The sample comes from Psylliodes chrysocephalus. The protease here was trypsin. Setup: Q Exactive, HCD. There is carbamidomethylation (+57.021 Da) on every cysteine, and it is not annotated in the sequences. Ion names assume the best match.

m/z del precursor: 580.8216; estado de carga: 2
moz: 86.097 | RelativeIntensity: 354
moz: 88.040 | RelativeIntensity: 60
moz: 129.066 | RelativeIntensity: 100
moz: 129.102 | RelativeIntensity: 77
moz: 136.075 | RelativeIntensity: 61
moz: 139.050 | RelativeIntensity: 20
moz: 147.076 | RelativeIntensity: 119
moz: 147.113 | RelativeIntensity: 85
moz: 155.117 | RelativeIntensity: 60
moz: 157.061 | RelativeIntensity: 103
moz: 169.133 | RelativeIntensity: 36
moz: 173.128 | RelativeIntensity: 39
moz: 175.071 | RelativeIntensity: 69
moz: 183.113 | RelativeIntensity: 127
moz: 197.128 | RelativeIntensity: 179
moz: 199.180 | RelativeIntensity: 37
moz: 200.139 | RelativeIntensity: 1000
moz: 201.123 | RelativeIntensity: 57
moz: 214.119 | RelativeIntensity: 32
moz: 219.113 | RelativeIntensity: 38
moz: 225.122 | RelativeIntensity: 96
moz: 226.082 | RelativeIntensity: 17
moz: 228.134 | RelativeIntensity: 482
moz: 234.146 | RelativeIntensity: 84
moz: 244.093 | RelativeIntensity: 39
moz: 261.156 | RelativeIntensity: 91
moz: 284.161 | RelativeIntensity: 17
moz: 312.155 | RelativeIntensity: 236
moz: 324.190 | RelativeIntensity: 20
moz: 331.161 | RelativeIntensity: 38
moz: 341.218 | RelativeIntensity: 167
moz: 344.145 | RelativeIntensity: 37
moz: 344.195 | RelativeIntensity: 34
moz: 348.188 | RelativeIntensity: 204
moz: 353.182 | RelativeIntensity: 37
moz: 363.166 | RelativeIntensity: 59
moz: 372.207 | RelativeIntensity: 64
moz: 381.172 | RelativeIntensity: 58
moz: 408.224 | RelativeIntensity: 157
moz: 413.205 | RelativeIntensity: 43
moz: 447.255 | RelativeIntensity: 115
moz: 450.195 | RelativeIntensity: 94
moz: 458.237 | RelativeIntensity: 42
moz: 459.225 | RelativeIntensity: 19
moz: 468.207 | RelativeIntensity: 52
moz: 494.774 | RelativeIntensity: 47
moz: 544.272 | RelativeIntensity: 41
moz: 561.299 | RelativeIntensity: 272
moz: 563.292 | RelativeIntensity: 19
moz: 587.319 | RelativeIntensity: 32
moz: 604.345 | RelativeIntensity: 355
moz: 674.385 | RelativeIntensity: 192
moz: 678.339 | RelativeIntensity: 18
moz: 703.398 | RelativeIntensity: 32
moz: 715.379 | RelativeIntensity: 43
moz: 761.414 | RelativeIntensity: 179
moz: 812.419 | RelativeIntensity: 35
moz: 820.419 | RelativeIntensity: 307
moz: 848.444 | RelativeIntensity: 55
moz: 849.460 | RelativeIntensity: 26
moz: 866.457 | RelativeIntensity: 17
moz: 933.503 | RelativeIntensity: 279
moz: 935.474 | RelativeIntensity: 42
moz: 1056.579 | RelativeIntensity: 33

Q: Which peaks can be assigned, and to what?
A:
* 147.113 = y1 +K
* 261.156 = y2 +N
* 408.224 = y3 +F
* 604.345 = y5 +PV
* 820.419 = y7 +SE
* 933.503 = y8 +I
* 228.134 = b2 +NL
* 341.218 = b3 +I
* 129.102 = y1-H2O
* 587.319 = y5-NH3
* 715.379 = y6-H2O
* 324.190 = b3-NH3
* 200.139 = a2
* 169.133 = int PV-CO
* 173.128 = int IS-CO
* 183.113 = int IS-H2O
* 197.128 = int PV
* 201.123 = int IS
* 344.195 = int PVF
* 413.205 = int SEPV
* 458.237 = int PVFN
* 86.097 = imm. L/I

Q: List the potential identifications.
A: NLISEPVFNK (confidence 99%)

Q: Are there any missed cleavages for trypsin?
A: No.

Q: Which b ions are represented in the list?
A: b2 and b3.

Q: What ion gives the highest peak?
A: Peak at m/z 200.139, assigned a2: the first 2 residues (NL), charge 1+, minus CO.

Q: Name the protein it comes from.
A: D-3-phosphoglycerate dehydrogenase (PSYICH_LOCUS5887, A0A9P0CTQ6), residues 212 to 221.